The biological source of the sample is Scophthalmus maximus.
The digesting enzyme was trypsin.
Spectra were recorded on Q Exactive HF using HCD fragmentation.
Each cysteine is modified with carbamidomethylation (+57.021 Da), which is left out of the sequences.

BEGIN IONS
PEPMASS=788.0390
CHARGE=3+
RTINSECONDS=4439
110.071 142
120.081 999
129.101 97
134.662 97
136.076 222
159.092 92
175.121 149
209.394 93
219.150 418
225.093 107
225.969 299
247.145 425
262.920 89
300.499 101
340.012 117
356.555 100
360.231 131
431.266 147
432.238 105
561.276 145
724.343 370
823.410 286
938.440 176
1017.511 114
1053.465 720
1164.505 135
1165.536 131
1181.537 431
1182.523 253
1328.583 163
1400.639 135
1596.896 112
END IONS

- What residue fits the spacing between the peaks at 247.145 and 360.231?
  The residue matching the gap of 113.086 is leucine or isoleucine (L/I), residue mass 113.084.

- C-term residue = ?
  R, that is, arginine.

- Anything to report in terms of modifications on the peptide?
  Yes. Modification list: oxidation on M9 and deamidation on N13.

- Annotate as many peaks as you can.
  m/z 120.081: Imm-F
m/z 136.076: Imm-Y
m/z 159.092: Imm-W
m/z 175.121: y1
m/z 219.150: a2
m/z 247.145: b2
m/z 360.231: b3
m/z 431.266: b4
m/z 432.238: y3
m/z 561.276: y4
m/z 724.343: y5
m/z 823.410: y6
m/z 938.440: y7
m/z 1017.511: b10-NH3
m/z 1053.465: y8
m/z 1164.505: y9-NH3
m/z 1181.537: y9
m/z 1328.583: y10

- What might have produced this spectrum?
  VFLALANSM[+15.9949]AFQN[+0.9840]DVYEWAR
Match confidence: high
Runners-up: none in contention